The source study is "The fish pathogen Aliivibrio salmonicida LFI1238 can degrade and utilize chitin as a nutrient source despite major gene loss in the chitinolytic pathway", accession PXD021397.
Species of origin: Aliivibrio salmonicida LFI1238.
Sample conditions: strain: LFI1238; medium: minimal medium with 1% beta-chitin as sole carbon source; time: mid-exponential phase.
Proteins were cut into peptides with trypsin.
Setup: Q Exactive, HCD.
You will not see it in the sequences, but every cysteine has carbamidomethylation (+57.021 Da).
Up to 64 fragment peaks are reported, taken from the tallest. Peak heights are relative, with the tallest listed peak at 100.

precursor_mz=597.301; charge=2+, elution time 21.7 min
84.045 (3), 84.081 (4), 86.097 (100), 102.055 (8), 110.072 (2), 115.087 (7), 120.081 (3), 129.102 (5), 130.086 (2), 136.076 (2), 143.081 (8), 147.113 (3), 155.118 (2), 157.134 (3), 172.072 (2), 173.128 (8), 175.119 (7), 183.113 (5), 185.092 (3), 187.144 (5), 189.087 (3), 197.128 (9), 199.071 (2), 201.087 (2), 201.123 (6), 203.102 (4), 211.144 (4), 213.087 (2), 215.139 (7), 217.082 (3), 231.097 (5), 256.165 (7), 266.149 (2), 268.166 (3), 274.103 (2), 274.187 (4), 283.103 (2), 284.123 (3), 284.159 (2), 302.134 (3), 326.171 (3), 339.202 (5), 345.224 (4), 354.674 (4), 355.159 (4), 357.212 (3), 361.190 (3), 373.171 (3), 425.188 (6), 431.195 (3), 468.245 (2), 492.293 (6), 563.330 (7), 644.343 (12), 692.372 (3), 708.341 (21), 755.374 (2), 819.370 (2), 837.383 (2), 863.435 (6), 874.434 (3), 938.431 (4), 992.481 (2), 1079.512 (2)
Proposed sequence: AAITEPSVMM[+15.9949]K, 50%; AAITEPSVM[+15.9949]MK, 45%
Localization is not certain.
Species: Aliivibrio salmonicida
Marked peaks (first sequence): 84.045 (E-H2O immonium); 84.081 (K-NH3 immonium); 86.097 (L/I immonium); 102.055 (E immonium); 115.087 (a2); 129.102 (y1-H2O); 130.086 (y1-NH3); 143.081 (b2); 147.113 (y1); 185.092 (int PS); 187.144 (int IT-CO); 197.128 (int IT-H2O); 203.102 (int TE-CO); 213.087 (int TE-H2O); 215.139 (int IT); 231.097 (int TE); 256.165 (b3); 266.149 (int PSV-H2O); 284.159 (int PSV); 339.202 (b4-H2O); 354.674 (y6(2+)); 357.212 (b4); 361.190 (y3-CH4SO); 425.188 (y3); 468.245 (b5-H2O); 644.343 (y6-CH4SO); 708.341 (y6); 819.370 (y7-H2O); 837.383 (y7); 874.434 (y8-CH4SO); 938.431 (y8)